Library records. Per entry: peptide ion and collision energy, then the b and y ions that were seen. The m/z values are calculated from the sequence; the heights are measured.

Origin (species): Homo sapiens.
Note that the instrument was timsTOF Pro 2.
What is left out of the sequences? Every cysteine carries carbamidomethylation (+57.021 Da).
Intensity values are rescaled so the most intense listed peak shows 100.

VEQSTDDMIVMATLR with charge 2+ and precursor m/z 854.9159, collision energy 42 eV
> 229.118 41 b2
> 288.203 30 y2
> 357.177 82 b3
> 389.251 100 y3
> 444.209 41 b4
> 460.288 64 y4
> 545.257 37 b5
> 591.328 59 y5
> 660.284 24 b6
> 690.397 53 y6
> 775.310 22 b7
> 803.481 46 y7
> 906.351 27 b8
> 934.521 28 y8
> 1019.435 23 b9
> 1049.548 51 y9
> 1118.503 20 b10
> 1164.575 23 y10
> 1265.623 43 y11

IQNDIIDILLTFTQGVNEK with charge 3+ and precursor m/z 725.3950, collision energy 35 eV
> 242.150 24 b2
> 471.220 96 b4
> 489.267 49 y4
> 546.288 22 y5
> 584.304 78 b5
> 775.394 49 y7
> 812.415 49 b7
> 925.499 100 b8
> 1023.511 53 y9

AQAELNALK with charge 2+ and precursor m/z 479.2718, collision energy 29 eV
> 260.197 13 y2
> 331.234 24 y3
> 400.183 13 b4
> 445.277 64 y4
> 558.361 46 y5
> 687.404 52 y6
> 698.347 13 b7
> 758.441 100 y7
> 811.431 12 b8
> 886.499 21 y8

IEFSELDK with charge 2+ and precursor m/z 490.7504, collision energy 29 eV
> 243.134 15 b2
> 262.140 68 y2
> 375.224 35 y3
> 390.202 33 b3
> 477.234 43 b4
> 504.266 45 y4
> 591.298 73 y5
> 738.367 100 y6
> 867.409 84 y7

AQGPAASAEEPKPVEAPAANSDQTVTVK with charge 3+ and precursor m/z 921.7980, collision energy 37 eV
> 347.229 100 y3
> 425.214 90 b5
> 496.251 17 b6
> 615.820 61 y12++
> 651.338 49 y13++
> 654.321 78 b8
> 767.381 64 b16++
> 783.363 51 b9
> 813.920 49 y16++
> 886.944 51 b19++
> 912.406 56 b10
> 1134.571 58 y22++
> 1230.632 19 y12

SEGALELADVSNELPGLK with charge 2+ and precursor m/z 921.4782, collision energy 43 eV
> 458.225 35 b5
> 587.267 100 b6
> 770.441 16 y7
> 857.473 53 y8
> 886.415 18 b9
> 985.484 32 b10
> 1255.689 17 y12
> 1384.732 15 y13

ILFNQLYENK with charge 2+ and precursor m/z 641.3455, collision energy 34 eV
> 227.175 51 b2
> 261.156 70 y2
> 374.244 65 b3
> 390.198 92 y3
> 488.287 33 b4
> 553.262 61 y4
> 616.345 29 b5
> 666.346 88 y5
> 729.429 49 b6
> 794.404 100 y6
> 892.493 12 b7
> 908.447 51 y7
> 1055.516 80 y8
> 1168.600 31 y9